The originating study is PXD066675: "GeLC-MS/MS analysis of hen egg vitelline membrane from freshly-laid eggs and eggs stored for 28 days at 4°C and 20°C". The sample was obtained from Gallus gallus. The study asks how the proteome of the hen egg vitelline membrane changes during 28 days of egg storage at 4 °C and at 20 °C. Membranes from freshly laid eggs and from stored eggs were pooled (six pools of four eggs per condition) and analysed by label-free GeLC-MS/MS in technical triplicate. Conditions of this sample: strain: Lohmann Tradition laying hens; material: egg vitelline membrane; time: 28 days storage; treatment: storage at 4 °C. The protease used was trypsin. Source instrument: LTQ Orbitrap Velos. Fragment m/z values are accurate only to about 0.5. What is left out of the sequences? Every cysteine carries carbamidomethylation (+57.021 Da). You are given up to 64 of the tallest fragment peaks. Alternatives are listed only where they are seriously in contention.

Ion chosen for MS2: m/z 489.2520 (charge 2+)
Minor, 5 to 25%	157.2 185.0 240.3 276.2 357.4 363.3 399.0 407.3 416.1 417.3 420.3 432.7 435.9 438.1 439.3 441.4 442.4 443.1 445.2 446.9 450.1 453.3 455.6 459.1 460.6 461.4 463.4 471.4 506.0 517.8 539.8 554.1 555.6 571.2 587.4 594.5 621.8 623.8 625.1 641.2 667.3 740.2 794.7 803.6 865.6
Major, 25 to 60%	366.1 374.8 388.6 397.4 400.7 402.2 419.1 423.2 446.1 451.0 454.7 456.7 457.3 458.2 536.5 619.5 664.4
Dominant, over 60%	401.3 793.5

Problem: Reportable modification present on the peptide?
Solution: Yes, it carries oxidation on M6.

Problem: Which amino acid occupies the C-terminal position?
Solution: K, that is, lysine.

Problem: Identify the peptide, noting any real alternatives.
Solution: LAEQLM(+15.99)EK (0.99)

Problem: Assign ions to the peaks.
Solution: y6 at 793.5, y3 at 423.2, y5 at 664.4, y4 at 536.5, y6^2 at 397.4, y6 13C at 794.7, a2 at 157.2, y2 at 276.2